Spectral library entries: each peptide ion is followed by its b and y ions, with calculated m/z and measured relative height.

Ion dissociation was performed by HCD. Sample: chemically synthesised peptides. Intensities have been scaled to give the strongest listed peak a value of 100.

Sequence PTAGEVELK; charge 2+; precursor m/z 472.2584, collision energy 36
147.113	51	y(1)
199.108	45	b(2)
260.197	77	y(2)
270.145	9	b(3)
327.166	7	b(4)
389.239	36	y(3)
456.209	21	b(5)
488.308	37	y(4)
555.277	14	b(6)
617.350	7	y(5)
674.372	47	y(6)
684.320	8	b(7)
745.409	79	y(7)
846.457	100	y(8)

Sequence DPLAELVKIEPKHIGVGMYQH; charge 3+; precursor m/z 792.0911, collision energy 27
156.077	100	y(1)
213.087	16	b(2)
284.135	6	y(2)
326.171	27	b(3)
397.208	23	b(4)
447.199	7	y(3)
521.250	47	y(9) 2+
526.251	23	b(5)
633.824	38	y(11) 2+
635.261	13	y(5)
639.335	25	b(6)
698.346	6	y(12) 2+
734.329	5	y(6)
735.919	15	b(13) 2+
738.403	17	b(7)
754.888	17	y(13) 2+
818.935	27	y(14) 2+
866.498	4	b(8)
868.469	29	y(15) 2+
870.506	9	b(16) 2+
904.435	22	y(8)
925.011	23	y(16) 2+
979.582	5	b(9)
989.533	33	y(17) 2+
1025.051	46	y(18) 2+
1041.493	6	y(9)
1046.069	8	b(19) 2+
1081.593	9	y(19) 2+
1108.625	16	b(10)
1110.098	38	b(20) 2+
1266.641	6	y(11)
1333.773	7	b(12)

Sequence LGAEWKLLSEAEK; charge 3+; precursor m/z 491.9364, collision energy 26
147.113	2	y(1)
171.113	9	b(2)
242.150	2	b(3)
276.155	1	y(2)
282.137	1	y(5) 2+
338.679	1	y(6) 2+
347.193	3	y(3)
371.193	1	b(4)
395.221	1	y(7) 2+
399.729	1	b(7) 2+
456.271	1	b(8) 2+
459.269	1	y(8) 2+
476.235	2	y(4)
552.308	12	y(9) 2+
557.272	2	b(5)
563.267	12	y(5)
599.827	1	b(11) 2+
616.830	5	y(10) 2+
652.348	24	y(11) 2+
664.348	1	b(12) 2+
676.351	9	y(6)
680.859	100	y(12) 2+
685.367	3	b(6)
789.435	8	y(7)
798.451	4	b(7)
911.535	1	b(8)
917.530	3	y(8)
1103.609	1	y(9)
1127.609	1	b(10)

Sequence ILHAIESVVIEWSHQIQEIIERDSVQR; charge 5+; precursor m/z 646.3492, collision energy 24
175.119	1	y(1)
227.175	9	b(2)
339.203	2	b(6) 2+
380.707	1	y(6) 2+
382.719	4	b(7) 2+
432.253	10	b(8) 2+
445.228	1	y(7) 2+
458.244	1	y(11) 3+
481.787	17	b(9) 2+
489.278	1	y(4)
495.939	1	y(12) 3+
501.770	6	y(8) 2+
538.329	6	b(10) 2+
548.355	1	b(5)
558.312	5	y(9) 2+
584.311	5	y(14) 3+
602.850	4	b(11) 2+
613.322	13	y(15) 3+
619.340	1	b(16) 3+
622.833	10	y(10) 2+
662.027	1	b(17) 3+
675.348	50	y(16) 3+
677.398	3	b(6)
686.863	7	y(11) 2+
695.890	1	b(12) 2+
705.041	1	b(18) 3+
718.363	72	y(17) 3+
739.406	1	b(13) 2+
743.405	2	y(12) 2+
756.057	100	y(18) 3+
764.430	12	b(7)
780.430	9	b(20) 3+
789.080	41	y(19) 3+
807.434	1	y(13) 2+
807.936	2	b(14) 2+
822.103	1	y(20) 3+
823.444	1	b(21) 3+
851.114	3	y(21) 3+
863.499	24	b(8)
871.965	2	b(15) 2+
875.963	1	y(14) 2+
919.479	1	y(15) 2+
928.507	2	b(16) 2+
962.567	18	b(9)
992.536	1	b(17) 2+
1057.057	1	b(18) 2+
1075.651	2	b(10)
1204.694	1	b(11)

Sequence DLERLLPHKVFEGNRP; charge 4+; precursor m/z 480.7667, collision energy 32
116.071	7	y(1)
229.118	12	b(2)
257.635	17	b(4) 2+
272.172	5	y(2)
314.177	9	b(5) 2+
360.177	2	y(6) 2+
361.861	2	y(9) 3+
370.719	3	b(6) 2+
386.215	11	y(3)
394.212	42	y(10) 3+
443.236	70	y(4)
473.759	20	y(8) 2+
493.277	2	b(12) 3+
514.262	61	b(4)
521.635	3	y(13) 3+
542.288	69	y(9) 2+
551.822	11	b(9) 2+
564.650	37	y(14) 3+
572.279	32	y(5)
590.815	100	y(10) 2+
601.356	9	b(10) 2+
602.344	11	y(15) 3+
627.346	97	b(5)
674.890	2	b(11) 2+
719.347	39	y(6)
740.430	38	b(6)
818.416	49	y(7)
946.510	43	y(8)
974.542	4	b(8)
1083.569	3	y(9)